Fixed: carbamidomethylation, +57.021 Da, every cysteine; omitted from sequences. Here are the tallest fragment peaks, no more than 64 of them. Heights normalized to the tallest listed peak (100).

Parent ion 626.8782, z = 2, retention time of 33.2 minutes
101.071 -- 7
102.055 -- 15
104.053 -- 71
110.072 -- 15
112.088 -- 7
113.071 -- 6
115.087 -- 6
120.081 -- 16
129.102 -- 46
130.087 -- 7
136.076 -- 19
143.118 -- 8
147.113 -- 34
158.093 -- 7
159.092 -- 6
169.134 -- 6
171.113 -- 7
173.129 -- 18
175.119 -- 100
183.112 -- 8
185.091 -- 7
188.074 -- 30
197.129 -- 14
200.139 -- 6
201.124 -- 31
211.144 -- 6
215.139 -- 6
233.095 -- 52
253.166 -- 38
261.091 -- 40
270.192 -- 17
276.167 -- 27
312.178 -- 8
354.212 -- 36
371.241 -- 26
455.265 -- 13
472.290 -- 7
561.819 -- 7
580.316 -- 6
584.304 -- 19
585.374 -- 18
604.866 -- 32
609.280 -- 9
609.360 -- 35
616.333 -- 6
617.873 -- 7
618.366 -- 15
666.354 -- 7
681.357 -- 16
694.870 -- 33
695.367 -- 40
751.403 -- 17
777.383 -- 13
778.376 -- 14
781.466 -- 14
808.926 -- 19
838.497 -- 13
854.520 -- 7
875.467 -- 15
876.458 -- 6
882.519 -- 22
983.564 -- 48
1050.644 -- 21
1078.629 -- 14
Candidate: LRGNNILTPVR (prob. 0.99)
Precursor error: +0.6 ppm
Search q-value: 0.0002
Protein match: Protein arginine N-methyltransferase domain-containing protein (MXAN_4412, Q1D440)
Organism: Myxococcus xanthus
Measured neutral mass: 1251.742 Da
Matched peaks:
101.071 -- 7 [none]
102.055 -- 15 [none]
104.053 -- 71 [none]
110.072 -- 15 [none]
112.088 -- 7 [imm(R-NH3)]
113.071 -- 6 [none]
115.087 -- 6 [none]
120.081 -- 16 [none]
129.102 -- 46 [none]
130.087 -- 7 [none]
136.076 -- 19 [none]
143.118 -- 8 [none]
147.113 -- 34 [none]
158.093 -- 7 [y_1-NH3]
159.092 -- 6 [none]
169.134 -- 6 [none]
171.113 -- 7 [none]
173.129 -- 18 [none]
175.119 -- 100 [y_1]
183.112 -- 8 [none]
185.091 -- 7 [none]
188.074 -- 30 [none]
197.129 -- 14 [none]
200.139 -- 6 [none]
201.124 -- 31 [none]
211.144 -- 6 [none]
215.139 -- 6 [none]
233.095 -- 52 [none]
253.166 -- 38 [b_2-NH3]
261.091 -- 40 [none]
270.192 -- 17 [b_2]
276.167 -- 27 [none]
312.178 -- 8 [none]
354.212 -- 36 [y_3-NH3]
371.241 -- 26 [y_3]
455.265 -- 13 [y_4-NH3]
472.290 -- 7 [y_4]
561.819 -- 7 [y_10-NH3++]
580.316 -- 6 [none]
584.304 -- 19 [none]
585.374 -- 18 [y_5]
604.866 -- 32 [none]
609.280 -- 9 [none]
609.360 -- 35 [none]
616.333 -- 6 [none]
617.873 -- 7 [precursor-H2O++]
618.366 -- 15 [precursor-NH3++]
666.354 -- 7 [none]
681.357 -- 16 [none]
694.870 -- 33 [none]
695.367 -- 40 [none]
751.403 -- 17 [none]
777.383 -- 13 [none]
778.376 -- 14 [none]
781.466 -- 14 [b_7]
808.926 -- 19 [none]
838.497 -- 13 [none]
854.520 -- 7 [a_8]
875.467 -- 15 [none]
876.458 -- 6 [none]
882.519 -- 22 [b_8]
983.564 -- 48 [y_9]
1050.644 -- 21 [a_10]
1078.629 -- 14 [b_10]

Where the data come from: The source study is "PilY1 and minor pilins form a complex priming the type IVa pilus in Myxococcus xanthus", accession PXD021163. Sample origin: Myxococcus xanthus DK 1622. Sample conditions: strain: DK1622 derivative. Enzyme: trypsin. Source instrument: Q Exactive.